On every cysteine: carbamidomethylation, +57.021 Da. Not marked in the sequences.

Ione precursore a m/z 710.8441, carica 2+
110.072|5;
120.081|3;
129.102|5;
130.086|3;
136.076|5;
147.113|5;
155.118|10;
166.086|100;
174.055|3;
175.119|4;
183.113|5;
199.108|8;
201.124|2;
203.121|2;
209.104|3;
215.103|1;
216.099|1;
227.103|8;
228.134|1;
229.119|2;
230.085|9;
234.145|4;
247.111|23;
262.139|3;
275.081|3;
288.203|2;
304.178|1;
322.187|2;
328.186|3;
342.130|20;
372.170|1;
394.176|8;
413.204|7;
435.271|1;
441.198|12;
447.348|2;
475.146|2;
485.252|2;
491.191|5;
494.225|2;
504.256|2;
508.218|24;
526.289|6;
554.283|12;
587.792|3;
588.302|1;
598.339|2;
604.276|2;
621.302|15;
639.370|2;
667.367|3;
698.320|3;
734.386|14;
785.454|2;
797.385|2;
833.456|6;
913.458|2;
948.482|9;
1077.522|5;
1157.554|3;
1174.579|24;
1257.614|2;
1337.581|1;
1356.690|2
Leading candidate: VM(+15.99)PEDVLINCSK
Probability correct: 0.99
Lower-ranked matches: -
Calculated monoisotopic mass: 1419.6738 Da; Cleavages seen: 10 of 11; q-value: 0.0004; Observed mass: 1419.674 Da; Stretches of unproven order: V1-M2
Ion assignments: 129.102 [y1-H2O], 130.086 [y1-NH3], 147.113 [y1], 183.113 [b2-CH4SO], 234.145 [y2], 247.111 [b2], 328.186 [internal-DVL], 342.130 [internal-PED], 394.176 [y3], 441.198 [internal-PEDV], 491.191 [y4-NH3], 508.218 [y4], 554.283 [internal-PEDVL], 587.792 [y10 2+], 604.276 [y5-NH3], 621.302 [y5], 667.367 [internal-PEDVLI], 734.386 [y6], 833.456 [y7], 948.482 [y8], 1077.522 [y9], 1157.554 [y10-NH3], 1174.579 [y10], 1257.614 [y11-CH4SO]

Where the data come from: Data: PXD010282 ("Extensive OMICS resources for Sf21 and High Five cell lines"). Species in the dataset: Spodoptera frugiperda and Trichoplusia ni. Experimental condition: strain: Sf21; material: cells; extract: tryptic peptides, high pH reversed-phase prefractionated; method: MaxQuant Andromeda peak list, HCD FTMS. The sample was digested using trypsin. Charge deconvolution was applied to those fragments whose charge was readable.